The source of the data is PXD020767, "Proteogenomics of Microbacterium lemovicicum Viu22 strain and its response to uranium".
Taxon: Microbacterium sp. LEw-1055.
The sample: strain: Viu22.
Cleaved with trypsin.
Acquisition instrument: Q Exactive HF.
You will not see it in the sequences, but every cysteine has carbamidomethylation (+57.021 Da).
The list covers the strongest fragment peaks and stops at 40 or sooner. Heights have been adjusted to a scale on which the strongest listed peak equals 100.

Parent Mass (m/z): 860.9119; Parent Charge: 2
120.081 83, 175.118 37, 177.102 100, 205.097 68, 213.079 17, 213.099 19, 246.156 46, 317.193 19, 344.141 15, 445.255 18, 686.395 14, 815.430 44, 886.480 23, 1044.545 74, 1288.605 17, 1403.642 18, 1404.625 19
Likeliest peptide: GFLDDEGTAEQLQAAR 99%
Mods: none | Intensity explained: 92% | Cleavages seen: 11 of 15 | Residues whose order the peaks leave open: G1-F2, D5-E6, G7-T8, Q11-L12
Peak annotations: a2+ 177.102, imm. F 120.081, y10+ 1044.545, b2+ 205.097, y2+ 246.156, y7+ 815.430, y1+ 175.118, y8+ 886.480, y3+ 317.193, b13+ 1404.625, y4+ 445.255, y13+ 1403.642, y12+ 1288.605, y6+ 686.395